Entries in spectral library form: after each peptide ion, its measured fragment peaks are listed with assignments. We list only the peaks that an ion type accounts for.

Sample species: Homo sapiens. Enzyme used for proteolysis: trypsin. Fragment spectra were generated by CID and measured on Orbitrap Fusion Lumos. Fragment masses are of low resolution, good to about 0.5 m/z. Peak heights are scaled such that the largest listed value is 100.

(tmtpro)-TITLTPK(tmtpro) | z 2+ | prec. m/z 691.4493
548.23  100 (y2) | 834.42  71 (b5) | 682.29  45 (precursor-H2O^2) | 649.28  31 (y3) | 863.50  27 (y5) | 733.39  25 (b4) | 976.50  19 (y6) | 519.26  19 (b2) | 406.19  19 (b1) | 451.16  16 (y1)
620.30  15 (b3) | 762.38  13 (y4) | 816.41  7 (b5-H2O) | 549.14  7 (y2 iso1) | 715.35  7 (b4-H2O) | 835.41  6 (b5 iso1) | 501.15  5 (b2-H2O) | 602.34  4 (b3-H2O) | 491.17  4 (a2)
Reliability: very strong, 99%